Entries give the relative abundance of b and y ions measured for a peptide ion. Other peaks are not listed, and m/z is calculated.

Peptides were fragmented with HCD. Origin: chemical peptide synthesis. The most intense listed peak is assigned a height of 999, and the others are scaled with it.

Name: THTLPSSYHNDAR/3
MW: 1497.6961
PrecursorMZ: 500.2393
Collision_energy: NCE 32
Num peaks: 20
175.119 140 y1
239.114 799 b2
246.156 729 y2
306.646 260 y5(2+)
340.162 190 b3
361.183 70 y3
388.178 50 y6(2+)
431.694 60 y7(2+)
453.246 50 b4
475.226 380 y4
523.736 999 y9(2+)
580.278 110 y10(2+)
612.285 320 y5
630.802 70 y11(2+)
724.362 30 b7
775.348 80 y6
862.380 130 y7
887.426 50 b8
949.412 140 y8
1046.465 380 y9

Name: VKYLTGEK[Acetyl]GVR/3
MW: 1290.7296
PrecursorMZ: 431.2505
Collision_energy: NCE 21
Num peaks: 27
175.119 110 y1
228.171 170 b2
251.161 290 y4(2+)
274.187 70 y2
303.186 50 b5(2+)
315.682 70 y5(2+)
331.209 999 y3
331.697 20 b6(2+)
344.193 290 y6(2+)
391.234 50 b3
394.717 450 y7(2+)
396.219 60 b7(2+)
451.259 40 y8(2+)
481.271 100 b8(2+)
501.314 669 y4
504.318 110 b4
509.782 10 b9(2+)
532.790 130 y9(2+)
596.838 559 y10(2+)
605.366 100 b5
630.357 130 y5
662.387 70 b6
687.378 330 y6
788.426 180 y7
791.430 90 b7
901.510 20 y8
1064.573 20 y9

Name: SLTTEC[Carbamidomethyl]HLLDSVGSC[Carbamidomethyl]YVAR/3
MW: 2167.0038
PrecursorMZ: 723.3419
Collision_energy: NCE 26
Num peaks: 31
175.119 40 y1
201.123 280 b2
246.156 60 y2
302.171 70 b3
334.663 40 y5(2+)
345.224 50 y3
378.179 40 y6(2+)
406.690 50 y7(2+)
456.224 30 y8(2+)
508.288 130 y4
528.263 20 b9(2+)
585.777 40 b10(2+)
629.293 50 b11(2+)
668.318 130 y5
738.867 20 y13(2+)
755.350 180 y6
812.372 999 y7
818.882 50 y14(2+)
829.351 20 b7
883.403 70 y15(2+)
911.440 90 y8
933.927 180 y16(2+)
942.435 50 b8
984.451 569 y17(2+)
998.472 100 y9
1055.519 60 b9
1113.499 130 y10
1170.546 50 b10
1226.583 60 y11
1257.578 80 b11
1339.667 30 y12

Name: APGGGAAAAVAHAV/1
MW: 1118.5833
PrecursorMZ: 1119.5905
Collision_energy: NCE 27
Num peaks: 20
326.182 250 y3
340.162 80 b5
397.219 190 y4
411.199 140 b6
482.236 200 b7
496.288 130 y5
553.273 350 b8
567.325 210 y6
624.310 390 b9
638.362 150 y7
709.399 130 y8
723.378 769 b10
780.436 60 y9
794.416 539 b11
837.458 40 y10
894.479 100 y11
931.474 949 b12
951.501 689 y12
1002.512 999 b13
1048.553 120 y13

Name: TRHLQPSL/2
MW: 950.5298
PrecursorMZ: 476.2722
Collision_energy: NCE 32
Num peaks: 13
110.071 20 immonium H
132.102 40 y1
219.134 170 y2
254.653 20 b4(2+)
258.156 70 b2
316.187 500 y3
318.682 340 b5(2+)
367.209 40 b6(2+)
395.215 160 b3
410.725 40 b7(2+)
508.299 290 b4
636.358 999 b5
820.442 20 b7

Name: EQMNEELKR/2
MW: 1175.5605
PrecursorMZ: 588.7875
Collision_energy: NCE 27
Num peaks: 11
175.119 272 y1
258.108 409 b2
303.214 136 y2
394.717 91 y6(2+)
416.298 182 y3
460.237 318 y7(2+)
524.266 182 y8(2+)
545.341 227 y4
674.383 272 y5
788.426 590 y6
919.467 999 y7

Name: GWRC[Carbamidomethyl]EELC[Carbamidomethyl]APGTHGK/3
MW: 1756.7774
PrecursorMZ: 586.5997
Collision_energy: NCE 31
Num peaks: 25
147.113 50 y1
204.134 70 y2
244.108 20 b2
298.661 350 y6(2+)
334.180 40 y7(2+)
341.193 100 y3
400.209 20 b3
409.666 80 b6(2+)
414.195 40 y8(2+)
442.241 30 y4
466.208 80 b7(2+)
470.737 20 y9(2+)
499.262 110 y5
546.224 40 b8(2+)
581.742 20 b9(2+)
596.315 999 y6
667.352 270 y7
689.282 70 b5
757.846 30 y13(2+)
818.325 320 b6
827.383 180 y8
931.409 180 b7
940.467 30 y9
1091.440 40 b8
1162.477 50 b9

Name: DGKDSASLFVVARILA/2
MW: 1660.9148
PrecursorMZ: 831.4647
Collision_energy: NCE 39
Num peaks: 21
173.056 70 b2
203.139 50 y2
301.151 280 b3
416.178 649 b4
472.324 190 y4
503.210 200 b5
543.361 390 y5
574.247 160 b6
642.430 589 y6
661.279 70 b7
673.857 70 b13(2+)
730.399 20 b14(2+)
741.498 569 y7
888.567 999 y8
921.431 30 b9
1001.651 490 y9
1020.500 30 b10
1088.683 969 y10
1159.720 420 y11
1246.752 509 y12
1361.779 360 y13

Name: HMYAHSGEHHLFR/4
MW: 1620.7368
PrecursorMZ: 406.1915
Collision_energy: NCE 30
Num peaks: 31
175.119 270 y1
269.107 310 b2
286.669 889 y4(2+)
320.637 160 b5(2+)
322.187 440 y2
355.198 320 y5(2+)
364.153 50 b6(2+)
373.853 110 y9(3+)
392.663 50 b7(2+)
396.498 40 b10(3+)
397.532 50 y10(3+)
419.720 20 y6(2+)
432.170 250 b3
435.271 999 y3
448.230 170 y7(2+)
451.886 50 y11(3+)
457.185 160 b8(2+)
491.746 559 y8(2+)
495.567 20 y12(3+)
503.207 549 b4
525.714 170 b9(2+)
560.276 150 y9(2+)
572.330 509 y4
595.794 90 y10(2+)
640.266 40 b5
677.326 60 y11(2+)
709.389 90 y5
784.320 10 b7
913.362 230 b8
982.485 80 y8
1050.421 10 b9

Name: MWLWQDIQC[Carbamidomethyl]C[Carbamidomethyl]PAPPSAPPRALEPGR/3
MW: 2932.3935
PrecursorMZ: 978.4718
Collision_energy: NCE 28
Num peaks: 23
175.119 78 y1
318.127 983 b2
329.193 593 y3
431.211 515 b3
496.785 453 y9(2+)
532.304 78 y10(2+)
617.290 156 b4
624.346 172 y12(2+)
672.873 999 y13(2+)
708.391 62 y14(2+)
745.349 62 b5
756.918 827 y15(2+)
836.933 421 y16(2+)
860.376 109 b6
916.948 749 y17(2+)
973.460 328 b7
980.978 859 y18(2+)
992.564 47 y9
1037.520 624 y19(2+)
1095.033 812 y20(2+)
1159.062 827 y21(2+)
1252.102 859 y22(2+)
1308.644 406 y23(2+)

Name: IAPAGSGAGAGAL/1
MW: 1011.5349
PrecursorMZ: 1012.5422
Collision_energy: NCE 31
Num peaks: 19
132.102 20 y1
260.160 40 y3
282.181 60 b3
331.198 30 y4
388.219 50 y5
410.240 50 b5
459.256 50 y6
497.272 40 b6
516.278 90 y7
554.293 70 b7
603.310 50 y8
625.330 100 b8
660.331 110 y9
682.352 140 b9
731.368 30 y10
753.389 140 b10
810.410 310 b11
828.421 999 y11
881.448 60 b12

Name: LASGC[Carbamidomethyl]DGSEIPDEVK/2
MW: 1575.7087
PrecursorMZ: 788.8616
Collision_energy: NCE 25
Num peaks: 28
147.113 50 y1
185.128 100 b2
246.181 70 y2
272.160 60 b3
329.182 20 b4
375.224 30 y3
489.213 40 b5
490.251 20 y4
587.304 999 y5
604.240 70 b6
624.774 40 y11(2+)
653.285 30 y12(2+)
696.801 340 y13(2+)
700.388 130 y6
732.320 90 y14(2+)
748.293 20 b8
829.430 90 y7
877.336 110 b9
916.462 60 y8
973.484 180 y9
990.420 240 b10
1088.511 170 y10
1202.499 10 b12
1248.541 70 y11
1305.563 90 y12
1331.542 30 b13
1392.595 120 y13
1430.610 20 b14

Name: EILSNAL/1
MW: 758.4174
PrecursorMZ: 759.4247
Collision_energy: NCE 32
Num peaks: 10
132.102 30 y1
203.139 190 y2
243.134 999 b2
317.182 110 y3
356.218 270 b3
404.214 110 y4
443.250 100 b4
517.298 80 y5
557.293 40 b5
628.330 200 b6

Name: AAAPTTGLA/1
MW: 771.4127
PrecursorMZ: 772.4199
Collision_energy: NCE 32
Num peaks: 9
143.081 30 b2
214.119 60 b3
311.171 60 b4
361.208 60 y4
513.267 270 b6
559.309 999 y6
570.288 130 b7
630.346 240 y7
683.372 200 b8